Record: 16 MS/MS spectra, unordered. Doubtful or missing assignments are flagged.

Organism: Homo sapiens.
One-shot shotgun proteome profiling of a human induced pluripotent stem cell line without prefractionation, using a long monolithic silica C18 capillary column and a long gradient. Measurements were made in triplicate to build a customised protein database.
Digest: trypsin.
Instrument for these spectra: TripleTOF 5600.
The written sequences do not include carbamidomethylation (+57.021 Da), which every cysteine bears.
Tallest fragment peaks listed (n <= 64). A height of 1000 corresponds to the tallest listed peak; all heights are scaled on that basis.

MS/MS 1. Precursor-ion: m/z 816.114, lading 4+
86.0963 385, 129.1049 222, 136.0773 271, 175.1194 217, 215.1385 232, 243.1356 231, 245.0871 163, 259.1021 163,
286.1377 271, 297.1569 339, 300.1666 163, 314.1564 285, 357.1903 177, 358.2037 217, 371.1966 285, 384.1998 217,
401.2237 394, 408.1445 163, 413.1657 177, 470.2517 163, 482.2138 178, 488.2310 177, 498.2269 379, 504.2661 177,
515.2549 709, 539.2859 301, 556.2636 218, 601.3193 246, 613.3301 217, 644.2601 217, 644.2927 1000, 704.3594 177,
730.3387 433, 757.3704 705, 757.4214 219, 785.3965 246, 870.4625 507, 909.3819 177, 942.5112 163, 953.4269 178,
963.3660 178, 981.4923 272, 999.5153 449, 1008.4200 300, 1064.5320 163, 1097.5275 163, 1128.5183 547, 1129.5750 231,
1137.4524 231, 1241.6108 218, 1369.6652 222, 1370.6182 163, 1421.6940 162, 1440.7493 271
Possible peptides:
#1 MAVDALEYDESAEDANPAGALEEILENPER: 90%
Share of listed intensity explained: 47%
Assigned peaks:
imm. L/I 86.10
imm. Y 136.08
y1+ 175.12
int. AVD 286.14
y4-NH3+ 498.23
y4+ 515.25
y9-NH3++ 556.26
y5+ 644.29
b7+ 730.34
y6+ 757.37
y7+ 870.46
y8-H2O+ 981.49
y8+ 999.52
b9+ 1008.42
b10+ 1137.45
y10+ 1241.61
y12+ 1369.67
y13+ 1440.75

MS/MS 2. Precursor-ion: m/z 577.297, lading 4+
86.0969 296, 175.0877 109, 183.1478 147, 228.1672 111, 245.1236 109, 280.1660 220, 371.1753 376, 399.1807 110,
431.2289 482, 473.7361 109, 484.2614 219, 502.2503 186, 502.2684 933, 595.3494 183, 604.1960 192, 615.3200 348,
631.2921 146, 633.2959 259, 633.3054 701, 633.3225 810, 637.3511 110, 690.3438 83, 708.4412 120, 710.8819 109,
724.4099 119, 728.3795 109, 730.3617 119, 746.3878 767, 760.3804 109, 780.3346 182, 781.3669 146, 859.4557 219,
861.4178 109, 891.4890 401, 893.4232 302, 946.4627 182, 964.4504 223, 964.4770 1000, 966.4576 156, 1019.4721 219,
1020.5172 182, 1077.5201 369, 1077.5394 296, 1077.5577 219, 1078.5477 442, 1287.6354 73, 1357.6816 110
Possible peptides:
#1 DALLDHDLALPLCLLMAQQR: 90%
Share of listed intensity explained: 38%
Assigned peaks:
imm. L/I 86.10
y3+ 431.23
b9-H2O++ 473.74
y4+ 502.27
y10++ 615.32
y5+ 633.31
y6+ 746.39
b7+ 780.33
b8+ 893.42
b9-H2O+ 946.46
b9+ 964.45
b10+ 1077.56

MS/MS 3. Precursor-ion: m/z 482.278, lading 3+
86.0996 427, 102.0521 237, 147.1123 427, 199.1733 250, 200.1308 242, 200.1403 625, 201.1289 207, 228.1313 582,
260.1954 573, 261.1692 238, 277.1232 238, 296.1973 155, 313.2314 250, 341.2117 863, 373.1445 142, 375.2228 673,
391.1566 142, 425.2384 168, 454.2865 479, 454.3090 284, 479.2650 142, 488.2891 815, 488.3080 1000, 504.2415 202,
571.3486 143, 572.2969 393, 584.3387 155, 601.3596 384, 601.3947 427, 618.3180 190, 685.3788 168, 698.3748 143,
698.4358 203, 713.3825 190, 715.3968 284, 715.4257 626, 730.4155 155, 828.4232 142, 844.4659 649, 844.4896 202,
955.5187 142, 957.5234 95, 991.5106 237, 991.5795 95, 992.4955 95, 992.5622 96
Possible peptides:
#1 NLLIFENLIDLK: 99%
Share of listed intensity explained: 55%
Assigned peaks:
y1+ 147.11
a2+ 200.14
b2+ 228.13
y2+ 260.20
b3+ 341.21
y3+ 375.22
int. FEN 391.16
b4+ 454.31
y4+ 488.31
int. IFEN 504.24
b5-NH3+ 584.34
b5+ 601.36
y5+ 601.39
b6-NH3+ 713.38
y6+ 715.43
b6+ 730.42
b7+ 844.47
b8+ 957.52

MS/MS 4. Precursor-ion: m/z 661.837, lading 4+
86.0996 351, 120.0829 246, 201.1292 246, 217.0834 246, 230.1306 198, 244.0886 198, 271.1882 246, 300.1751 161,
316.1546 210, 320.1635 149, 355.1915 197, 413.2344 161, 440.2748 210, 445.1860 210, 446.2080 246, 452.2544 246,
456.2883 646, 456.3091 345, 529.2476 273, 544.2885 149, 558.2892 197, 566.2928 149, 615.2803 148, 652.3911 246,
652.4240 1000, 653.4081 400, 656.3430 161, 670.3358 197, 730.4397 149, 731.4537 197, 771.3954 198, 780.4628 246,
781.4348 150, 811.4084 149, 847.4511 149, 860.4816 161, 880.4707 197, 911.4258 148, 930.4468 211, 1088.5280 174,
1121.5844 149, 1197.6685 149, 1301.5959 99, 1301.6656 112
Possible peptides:
#1 SEVEIPATVTAFVFEEDGAPVPALR: 90%
Share of listed intensity explained: 28%
Assigned peaks:
imm. F 120.08
b2+ 217.08
b3+ 316.15
b4+ 445.19
y4+ 456.29
y6+ 652.42
y8+ 780.46

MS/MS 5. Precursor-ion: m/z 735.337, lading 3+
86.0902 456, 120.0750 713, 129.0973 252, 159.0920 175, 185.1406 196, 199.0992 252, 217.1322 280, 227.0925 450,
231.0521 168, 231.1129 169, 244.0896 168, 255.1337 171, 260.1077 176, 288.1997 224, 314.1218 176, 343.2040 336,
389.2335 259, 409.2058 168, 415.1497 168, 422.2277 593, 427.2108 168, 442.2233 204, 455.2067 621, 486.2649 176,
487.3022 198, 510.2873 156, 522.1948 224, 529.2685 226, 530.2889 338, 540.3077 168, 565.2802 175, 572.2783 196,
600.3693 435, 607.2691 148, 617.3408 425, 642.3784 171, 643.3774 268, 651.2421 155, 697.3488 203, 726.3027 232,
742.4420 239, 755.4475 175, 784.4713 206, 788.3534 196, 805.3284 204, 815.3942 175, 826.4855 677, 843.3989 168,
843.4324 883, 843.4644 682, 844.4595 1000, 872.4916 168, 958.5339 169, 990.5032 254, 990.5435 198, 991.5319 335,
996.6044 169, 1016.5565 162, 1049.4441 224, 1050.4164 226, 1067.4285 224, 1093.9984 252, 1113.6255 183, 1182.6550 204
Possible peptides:
#1 IMQDFESDTFFPEIDLEK: 90%
Share of listed intensity explained: 16%
Assigned peaks:
a2+ 217.13
y3+ 389.23
y7++ 422.23
y5+ 617.34
y7+ 843.43
y8+ 990.50
b9+ 1067.43

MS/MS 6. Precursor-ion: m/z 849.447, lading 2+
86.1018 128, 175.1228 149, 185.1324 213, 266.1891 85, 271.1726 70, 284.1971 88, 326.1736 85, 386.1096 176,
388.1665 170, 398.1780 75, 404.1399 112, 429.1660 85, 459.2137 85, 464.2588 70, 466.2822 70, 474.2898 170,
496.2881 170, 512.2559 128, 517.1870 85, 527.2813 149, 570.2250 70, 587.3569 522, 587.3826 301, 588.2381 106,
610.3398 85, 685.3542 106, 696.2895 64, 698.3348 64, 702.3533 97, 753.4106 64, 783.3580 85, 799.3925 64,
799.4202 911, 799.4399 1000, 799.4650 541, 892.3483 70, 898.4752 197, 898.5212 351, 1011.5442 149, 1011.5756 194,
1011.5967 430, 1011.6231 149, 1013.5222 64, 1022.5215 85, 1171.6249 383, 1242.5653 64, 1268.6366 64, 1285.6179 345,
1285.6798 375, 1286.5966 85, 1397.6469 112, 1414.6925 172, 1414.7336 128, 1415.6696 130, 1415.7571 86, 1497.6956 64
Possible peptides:
#1 ALVENCLVPDLWIR: 99%
Share of listed intensity explained: 42%
Assigned peaks:
b3-H2O+ 266.19
y2-NH3+ 271.17
b3+ 284.20
int. PDL 326.17
int. NCL 388.17
y3+ 474.29
b5+ 527.28
y4+ 587.36
y5-NH3+ 685.35
b7-NH3+ 783.36
y6+ 799.44
y7+ 898.52
y8+ 1011.60
y9+ 1171.62
y10-NH3+ 1268.64
y10+ 1285.68
y11+ 1414.73

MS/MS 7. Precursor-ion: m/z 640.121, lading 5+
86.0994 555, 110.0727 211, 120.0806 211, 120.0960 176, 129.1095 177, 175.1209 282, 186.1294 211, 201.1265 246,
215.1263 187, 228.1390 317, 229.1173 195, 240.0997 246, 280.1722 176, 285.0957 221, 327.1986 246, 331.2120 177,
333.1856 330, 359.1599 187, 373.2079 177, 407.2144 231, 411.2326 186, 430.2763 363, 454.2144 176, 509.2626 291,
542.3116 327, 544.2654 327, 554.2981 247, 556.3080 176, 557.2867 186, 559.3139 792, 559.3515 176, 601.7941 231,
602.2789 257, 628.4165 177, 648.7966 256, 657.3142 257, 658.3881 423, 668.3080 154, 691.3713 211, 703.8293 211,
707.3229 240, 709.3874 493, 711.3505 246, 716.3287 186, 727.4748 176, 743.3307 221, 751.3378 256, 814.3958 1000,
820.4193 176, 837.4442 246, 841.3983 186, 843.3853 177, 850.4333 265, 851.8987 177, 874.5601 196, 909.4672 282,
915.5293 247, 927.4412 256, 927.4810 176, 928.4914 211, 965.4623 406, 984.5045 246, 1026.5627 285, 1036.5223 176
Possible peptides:
#1 KPTETQELVQQVLSLATQDSDNPDLRDR: 90%
Share of listed intensity explained: 29%
Assigned peaks:
y1+ 175.12
y4++ 280.17
b3+ 327.20
int. ETQ 359.16
int. SLAT 373.21
y4-NH3+ 542.31
y9++ 544.27
b5+ 557.29
b12++ 691.37
y12-H2O++ 707.32
y12++ 716.33
y13-NH3++ 743.33
b7+ 814.40
y15-NH3++ 843.39
y15++ 851.90
b8-H2O+ 909.47
b8+ 927.48
b9+ 1026.56

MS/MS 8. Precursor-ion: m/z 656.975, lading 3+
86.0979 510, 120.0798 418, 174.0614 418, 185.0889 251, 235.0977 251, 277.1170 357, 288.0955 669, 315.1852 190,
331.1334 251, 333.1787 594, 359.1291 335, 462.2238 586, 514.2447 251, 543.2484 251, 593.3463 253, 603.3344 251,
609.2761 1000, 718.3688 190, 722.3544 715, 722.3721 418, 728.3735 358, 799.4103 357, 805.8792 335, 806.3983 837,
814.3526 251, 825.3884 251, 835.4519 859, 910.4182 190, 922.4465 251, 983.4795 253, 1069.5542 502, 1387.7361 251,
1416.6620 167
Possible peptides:
#1 [+42.0106]-MNAPPAFESFLLFEGEK: 90%
Share of listed intensity explained: 43%
Assigned peaks:
imm. L/I 86.10
imm. F 120.08
b1+ 174.06
int. FE 277.12
y3+ 333.18
y4+ 462.22
y5+ 609.28
y6+ 722.37
y7+ 835.45
y9+ 1069.55

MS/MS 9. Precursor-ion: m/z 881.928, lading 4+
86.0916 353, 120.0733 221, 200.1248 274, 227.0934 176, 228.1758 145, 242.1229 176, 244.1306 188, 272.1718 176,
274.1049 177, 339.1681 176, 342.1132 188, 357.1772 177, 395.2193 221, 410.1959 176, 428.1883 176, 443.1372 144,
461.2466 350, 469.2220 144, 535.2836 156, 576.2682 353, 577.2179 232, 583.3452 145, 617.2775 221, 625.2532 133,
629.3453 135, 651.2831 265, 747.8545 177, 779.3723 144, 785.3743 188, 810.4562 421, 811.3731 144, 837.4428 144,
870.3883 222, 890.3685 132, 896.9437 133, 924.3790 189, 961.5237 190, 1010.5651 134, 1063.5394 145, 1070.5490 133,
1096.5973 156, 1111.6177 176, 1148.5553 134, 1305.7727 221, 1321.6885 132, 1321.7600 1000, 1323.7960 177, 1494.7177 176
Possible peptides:
#1 ENLASDMYLISQMDSDQYVPITTVANLDHIK: 60%
#2 another sequence or form: 40%
Assigned peaks:
int. ASD 274.10
b3-H2O+ 339.17
b3+ 357.18
int. PITTVA 583.35
y7+ 810.46
b8+ 924.38
y9+ 1010.57
y10+ 1111.62
y12+ 1321.76

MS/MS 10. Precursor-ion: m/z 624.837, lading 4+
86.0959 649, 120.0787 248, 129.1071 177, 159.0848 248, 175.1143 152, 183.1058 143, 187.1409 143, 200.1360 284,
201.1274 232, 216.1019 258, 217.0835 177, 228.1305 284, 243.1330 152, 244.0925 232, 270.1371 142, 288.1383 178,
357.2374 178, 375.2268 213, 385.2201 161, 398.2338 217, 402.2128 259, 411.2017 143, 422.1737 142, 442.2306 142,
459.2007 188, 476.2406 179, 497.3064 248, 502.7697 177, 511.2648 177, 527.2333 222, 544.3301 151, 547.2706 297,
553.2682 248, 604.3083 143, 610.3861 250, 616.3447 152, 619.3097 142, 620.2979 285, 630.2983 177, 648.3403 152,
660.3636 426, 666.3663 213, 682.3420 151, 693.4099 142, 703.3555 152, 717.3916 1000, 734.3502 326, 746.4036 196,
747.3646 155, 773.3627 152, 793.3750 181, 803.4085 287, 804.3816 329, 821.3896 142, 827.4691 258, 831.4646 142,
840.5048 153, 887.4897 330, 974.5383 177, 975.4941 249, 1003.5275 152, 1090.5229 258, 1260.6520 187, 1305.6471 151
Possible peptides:
#1 LALSPNAQVLALASGSSIHLYNTR: 60%
#2 another sequence or form: 40%
Assigned peaks:
imm. L/I 86.10
y6++ 402.21
y4+ 553.27
y5-H2O+ 648.34
y5+ 666.37
y6+ 803.41
y8+ 1003.53
y12+ 1305.65

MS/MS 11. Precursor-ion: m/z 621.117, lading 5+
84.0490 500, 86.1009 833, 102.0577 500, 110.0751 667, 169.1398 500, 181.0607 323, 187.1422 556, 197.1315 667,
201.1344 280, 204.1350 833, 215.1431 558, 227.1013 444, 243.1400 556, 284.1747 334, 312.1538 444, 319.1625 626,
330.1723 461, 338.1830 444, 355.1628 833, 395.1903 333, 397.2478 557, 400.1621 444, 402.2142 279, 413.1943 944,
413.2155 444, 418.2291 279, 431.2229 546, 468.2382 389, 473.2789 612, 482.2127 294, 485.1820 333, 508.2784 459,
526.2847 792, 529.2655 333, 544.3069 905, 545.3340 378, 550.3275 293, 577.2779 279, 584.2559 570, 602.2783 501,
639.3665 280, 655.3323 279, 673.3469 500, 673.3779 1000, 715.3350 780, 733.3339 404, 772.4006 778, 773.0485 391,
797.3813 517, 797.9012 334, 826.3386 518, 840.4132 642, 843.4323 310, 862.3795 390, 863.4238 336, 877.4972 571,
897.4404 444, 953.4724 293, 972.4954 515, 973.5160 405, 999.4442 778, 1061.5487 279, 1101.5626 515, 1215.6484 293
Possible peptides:
#1 TIESILEPVAQQISHLVIMHEEGEVDGK: 90%
Share of listed intensity explained: 31%
Assigned peaks:
a2+ 187.14
b2-H2O+ 197.13
y2+ 204.14
b2+ 215.14
y3+ 319.16
int. ISH 338.18
y4+ 418.23
b5-H2O+ 526.28
y5-H2O+ 529.27
b5+ 544.31
b6-H2O+ 639.37
y7-H2O+ 715.34
y7+ 733.33
y15++ 840.41
y8+ 862.38
y9+ 999.44
y20-NH3++ 1101.56

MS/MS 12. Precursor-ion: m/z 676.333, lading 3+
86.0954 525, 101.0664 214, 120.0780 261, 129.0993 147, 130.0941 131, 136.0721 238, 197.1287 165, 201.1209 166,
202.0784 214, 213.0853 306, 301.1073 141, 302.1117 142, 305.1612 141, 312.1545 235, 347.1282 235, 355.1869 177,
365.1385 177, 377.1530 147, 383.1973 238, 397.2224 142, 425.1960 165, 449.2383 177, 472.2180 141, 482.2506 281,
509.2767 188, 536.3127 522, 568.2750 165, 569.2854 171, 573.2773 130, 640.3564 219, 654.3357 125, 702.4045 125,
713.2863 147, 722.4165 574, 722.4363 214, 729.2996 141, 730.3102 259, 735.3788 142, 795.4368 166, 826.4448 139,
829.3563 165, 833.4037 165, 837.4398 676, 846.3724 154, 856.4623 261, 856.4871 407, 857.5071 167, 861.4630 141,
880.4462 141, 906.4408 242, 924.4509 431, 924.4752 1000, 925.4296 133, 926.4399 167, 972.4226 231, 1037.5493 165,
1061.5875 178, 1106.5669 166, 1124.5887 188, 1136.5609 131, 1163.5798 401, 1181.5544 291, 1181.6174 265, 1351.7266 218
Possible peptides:
#1 NSYPDVAVGSLSDSVTIFR: 99%
Share of listed intensity explained: 46%
Assigned peaks:
imm. L/I 86.10
imm. F 120.08
imm. Y 136.07
b2+ 202.08
y2-NH3+ 305.16
int. PDV 312.15
b3-H2O+ 347.13
b3+ 365.14
y4+ 536.31
y6+ 722.42
b7-NH3+ 730.31
b8-NH3+ 829.36
y7+ 837.44
y8+ 924.48
b10-H2O+ 972.42
y9+ 1037.55
y10-H2O+ 1106.57
y10+ 1124.59
y11-H2O+ 1163.58
y11+ 1181.62
y13+ 1351.73

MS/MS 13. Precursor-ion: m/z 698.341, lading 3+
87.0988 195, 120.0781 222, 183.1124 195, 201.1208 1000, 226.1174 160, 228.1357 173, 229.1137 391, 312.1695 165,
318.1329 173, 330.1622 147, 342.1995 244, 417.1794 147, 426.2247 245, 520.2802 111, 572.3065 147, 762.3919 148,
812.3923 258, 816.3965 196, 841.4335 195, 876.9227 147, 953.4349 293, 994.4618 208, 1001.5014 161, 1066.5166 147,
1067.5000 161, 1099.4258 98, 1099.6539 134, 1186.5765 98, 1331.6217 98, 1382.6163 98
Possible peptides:
#1 DLLEELSQVLHEDGPAAEK: 60%
#2 another sequence or form: 40%
Assigned peaks:
a2+ 201.12
int. GPA 226.12
y3-NH3+ 330.16
b3+ 342.20
y6+ 572.31
y9+ 953.43
y10+ 1066.52

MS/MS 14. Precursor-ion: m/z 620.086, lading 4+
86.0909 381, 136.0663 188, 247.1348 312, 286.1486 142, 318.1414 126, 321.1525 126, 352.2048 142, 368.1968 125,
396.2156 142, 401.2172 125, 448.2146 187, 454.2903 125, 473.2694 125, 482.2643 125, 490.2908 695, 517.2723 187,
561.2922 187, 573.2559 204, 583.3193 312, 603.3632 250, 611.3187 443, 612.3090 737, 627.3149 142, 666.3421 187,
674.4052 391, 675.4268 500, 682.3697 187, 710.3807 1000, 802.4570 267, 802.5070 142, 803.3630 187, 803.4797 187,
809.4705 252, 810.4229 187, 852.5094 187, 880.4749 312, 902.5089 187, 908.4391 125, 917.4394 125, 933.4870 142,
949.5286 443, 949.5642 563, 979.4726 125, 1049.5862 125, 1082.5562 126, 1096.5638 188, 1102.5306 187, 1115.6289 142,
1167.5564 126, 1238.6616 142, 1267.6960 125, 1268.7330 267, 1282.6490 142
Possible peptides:
#1 LRDPEVVASELGYVFQAITLTR: 90%
Share of listed intensity explained: 34%
Assigned peaks:
b3-NH3+ 368.20
y4-NH3+ 473.27
b4+ 482.26
y4+ 490.29
a5+ 583.32
b5+ 611.32
b6+ 710.38
b8+ 880.47
b9-H2O+ 949.53
y8+ 949.56
b10+ 1096.56

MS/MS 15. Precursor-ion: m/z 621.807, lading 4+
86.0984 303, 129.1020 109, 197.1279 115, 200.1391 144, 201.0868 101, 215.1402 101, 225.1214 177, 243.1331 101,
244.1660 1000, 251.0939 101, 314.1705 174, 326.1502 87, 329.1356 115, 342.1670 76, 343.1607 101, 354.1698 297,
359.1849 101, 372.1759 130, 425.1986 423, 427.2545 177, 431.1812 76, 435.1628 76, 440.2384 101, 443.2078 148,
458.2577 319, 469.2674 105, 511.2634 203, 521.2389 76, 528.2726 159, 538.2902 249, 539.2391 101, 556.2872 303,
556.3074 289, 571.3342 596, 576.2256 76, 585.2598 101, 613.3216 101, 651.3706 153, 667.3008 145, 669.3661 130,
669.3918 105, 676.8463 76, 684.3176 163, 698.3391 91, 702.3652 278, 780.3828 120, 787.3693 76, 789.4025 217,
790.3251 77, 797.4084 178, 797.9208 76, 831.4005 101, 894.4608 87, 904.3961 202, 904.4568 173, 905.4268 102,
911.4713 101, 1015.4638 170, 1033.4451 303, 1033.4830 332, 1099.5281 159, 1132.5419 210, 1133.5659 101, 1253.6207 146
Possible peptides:
#1 ELEALIQNLDNVVEDSMLVDPK: 99%
Share of listed intensity explained: 60%
Assigned peaks:
imm. L/I 86.10
y1-H2O+ 129.10
int. EA 201.09
a2+ 215.14
b2-H2O+ 225.12
b2+ 243.13
y2+ 244.17
int. LEA 314.17
y3-NH3+ 342.17
int. NLD 343.16
b3-H2O+ 354.17
y3+ 359.18
b3+ 372.18
b4-H2O+ 425.20
int. LEAL 427.25
b4+ 443.21
y4+ 458.26
b5-H2O+ 538.29
b5+ 556.31
y5+ 571.33
b6-H2O+ 651.37
b6+ 669.39
y7+ 789.40
b8-NH3+ 894.46
y8+ 904.46
b8+ 911.47
y9-H2O+ 1015.46
y9+ 1033.48
y10+ 1132.54
b11+ 1253.62

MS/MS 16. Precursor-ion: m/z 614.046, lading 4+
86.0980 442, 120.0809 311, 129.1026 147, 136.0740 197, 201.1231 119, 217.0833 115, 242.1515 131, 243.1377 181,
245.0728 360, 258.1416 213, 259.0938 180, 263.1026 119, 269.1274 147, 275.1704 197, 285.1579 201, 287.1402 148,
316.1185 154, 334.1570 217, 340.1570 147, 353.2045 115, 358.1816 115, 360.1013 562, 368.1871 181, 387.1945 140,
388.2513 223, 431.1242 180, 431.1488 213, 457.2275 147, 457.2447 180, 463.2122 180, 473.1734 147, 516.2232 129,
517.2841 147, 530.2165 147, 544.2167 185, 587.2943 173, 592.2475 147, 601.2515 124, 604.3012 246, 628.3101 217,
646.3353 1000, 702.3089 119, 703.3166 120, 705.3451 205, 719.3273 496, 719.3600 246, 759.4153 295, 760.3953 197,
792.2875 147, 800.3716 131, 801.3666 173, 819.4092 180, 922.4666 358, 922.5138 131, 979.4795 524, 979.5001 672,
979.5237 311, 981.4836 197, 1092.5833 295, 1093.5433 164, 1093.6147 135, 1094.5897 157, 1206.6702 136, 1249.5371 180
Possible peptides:
#1 VGQTAFDVADEDILGYLEELQK: 90%
Share of listed intensity explained: 48%
Assigned peaks:
imm. L/I 86.10
imm. F 120.08
a2+ 129.10
imm. Y 136.07
y2-NH3+ 258.14
y2+ 275.17
b3+ 285.16
int. DED 360.10
b4-H2O+ 368.19
y3+ 388.25
b5+ 457.24
int. GYLE 463.21
y4+ 517.28
b6+ 604.30
y5+ 646.34
b7-NH3+ 702.31
b7+ 719.33
y6+ 759.42
b8-NH3+ 801.37
y7+ 922.47
y8+ 979.50
y9+ 1092.58